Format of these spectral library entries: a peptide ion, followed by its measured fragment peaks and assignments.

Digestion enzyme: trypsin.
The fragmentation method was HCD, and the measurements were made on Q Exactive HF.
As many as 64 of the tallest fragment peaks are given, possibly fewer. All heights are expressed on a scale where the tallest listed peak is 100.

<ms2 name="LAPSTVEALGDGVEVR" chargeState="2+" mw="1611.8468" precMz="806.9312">
<mz>120.081 129.102 130.086 136.076 147.113 157.097 157.134 167.082 169.096 175.119 185.092 185.165 199.180 201.124 213.087 213.160 214.119 214.428 214.449 227.175 229.119 250.119 268.129 274.187 286.141 314.135 315.130 331.198 340.188 342.203 367.196 385.210 392.082 428.212 446.224 514.251 541.295 559.319 585.287 639.331 674.344 700.829 714.873 731.368 743.416 772.423 809.441 844.454 873.469 915.490 924.465 960.502 1026.509 1044.532 1073.586 1088.529 1143.607 1189.571 1212.559 1244.640 1299.606 1331.680 1400.646 1428.721</mz>
<rel_int>15 26 14 14 19 12 13 17 10 45 24 44 25 16 19 25 15 12 11 16 10 13 40 31 21 14 16 38 10 22 23 15 12 11 14 21 11 53 19 13 15 12 25 95 31 16 14 60 12 78 20 37 10 100 22 11 35 13 12 21 13 16 34 12</rel_int>
<ann>"" "GV-CO internal" "" "" "" "GV internal" "a2" "PS-H2O internal" "AP internal" "y1" "PS internal" "" "" "TV internal" "" "" "" "" "" "" "VE internal" "" "PST-H2O internal" "y2" "PST internal" "" "" "" "" "" "" "PSTV internal" "" "" "" "y10-NH3++" "" "y5" "PSTVEA internal" "" "y6" "" "y14++" "y7" "" "" "" "y8" "" "y9" "" "" "y10-H2O" "y10" "" "" "y11" "" "" "y12" "" "y13" "" "y14"</ann>
</ms2>
Certainty: 99%

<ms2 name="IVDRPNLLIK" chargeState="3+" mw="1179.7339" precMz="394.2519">
<mz>120.081 129.102 130.086 136.076 143.118 147.113 158.092 159.113 171.113 175.119 185.165 187.108 199.181 201.122 213.159 213.976 213.996 214.017 215.212 218.066 242.186 255.109 260.196 272.134 290.160 308.172 325.189 334.198 339.683 348.196 371.204 373.281 390.738 392.215 404.737 427.283 448.207 483.232 484.798 488.319 515.325 534.332 547.301 560.338 568.319 582.302 594.371 596.315 617.366 646.368 667.389 668.380 673.390 681.407 695.383 697.460 709.400 780.472 783.422 794.487 808.467 822.481 893.559 921.551</mz>
<rel_int>11 69 70 14 15 100 5 5 5 29 66 5 22 6 10 7 11 5 5 5 7 6 41 6 5 7 6 14 6 17 9 10 13 10 6 30 5 15 64 7 6 85 5 5 7 17 5 43 9 37 18 6 15 16 62 9 52 32 5 20 95 18 33 40</rel_int>
<ann>"" "y1-H2O" "y1-NH3" "" "" "y1" "" "" "" "" "a2" "" "" "" "b2" "" "" "" "" "" "y2-H2O" "" "y2" "DR internal" "" "" "PNL internal" "" "b6-NH3++" "b6++" "VDR internal" "y3" "" "" "b7++" "y7++" "" "DRPN internal" "y8++" "" "" "y9++" "" "" "" "" "" "" "" "" "a6" "" "" "" "b6" "y6" "" "a7" "" "" "b7" "" "a8" "b8"</ann>
</ms2>
Certainty: 99%

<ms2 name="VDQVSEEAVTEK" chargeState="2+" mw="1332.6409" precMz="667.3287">
<mz>129.102 130.086 136.076 147.113 152.071 169.097 170.092 175.119 181.061 183.113 187.107 198.088 200.139 215.103 228.134 232.128 236.092 240.134 244.093 248.160 262.086 262.151 263.070 276.155 291.064 298.140 315.166 338.182 341.019 343.161 346.123 359.028 377.203 378.067 379.199 417.162 442.230 453.205 465.099 476.271 516.229 547.309 551.275 566.814 582.253 658.794 676.353 681.317 707.359 764.360 805.390 844.425 864.390 874.415 879.371 892.426 943.381 945.464 991.494 1007.442 1071.446 1102.529 1119.555 1234.585</mz>
<rel_int>19 11 6 20 6 11 6 25 15 7 13 6 13 22 7 6 10 6 26 8 9 8 5 6 10 7 6 35 7 62 6 13 35 11 6 9 6 6 8 12 6 16 17 8 10 5 17 7 5 6 13 6 6 5 7 100 7 9 37 8 6 7 6 8</rel_int>
<ann>"y1-H2O" "y1-NH3" "" "y1" "" "" "" "" "" "" "a2" "" "QV-CO internal" "b2" "QV internal" "" "" "" "DQ internal" "" "" "" "" "y2" "" "" "a3" "" "" "b3" "SEE internal" "" "y3" "" "" "SEEA internal" "b4" "" "" "y4" "" "y5" "y10-H2O++" "" "" "" "y6" "" "" "" "y7" "" "" "y8-H2O" "" "y8" "" "" "y9" "" "" "y10-NH3" "y10" "y11"</ann>
</ms2>
Certainty: 99%

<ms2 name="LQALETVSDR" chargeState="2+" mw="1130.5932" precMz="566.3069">
<mz>120.081 129.103 130.086 131.118 136.076 136.087 144.102 147.113 157.134 158.092 168.077 169.097 175.119 185.092 193.097 199.181 201.124 207.112 214.231 221.092 224.005 225.124 235.107 242.150 251.103 269.026 287.137 290.113 290.146 304.158 308.123 313.187 321.663 336.157 375.198 404.205 409.188 438.719 447.720 451.258 451.758 453.171 458.223 476.247 500.761 515.270 577.295 642.317 660.340 678.342 706.338 751.401 805.445 807.404 819.418 825.410 876.426 890.457 894.427 899.835 902.504 905.339 912.442 937.507</mz>
<rel_int>20 12 6 7 60 3 7 7 4 4 3 3 23 4 100 4 7 27 13 32 7 5 9 11 3 7 3 17 3 5 15 7 7 3 7 4 8 5 15 3 6 7 3 21 4 3 49 6 4 81 7 4 3 3 6 41 4 22 10 3 4 3 79 4</rel_int>
<ann>"" "" "" "" "" "" "" "" "" "y1-NH3" "" "" "y1" "" "" "" "" "" "" "" "" "b2-NH3" "" "b2" "" "" "" "" "y2" "" "" "b3" "" "" "" "" "" "" "" "" "" "" "" "y4" "y9-H2O++" "" "y5" "" "" "" "y6" "" "" "" "y7" "" "" "y8" "" "" "" "" "" ""</ann>
</ms2>
Certainty: 99%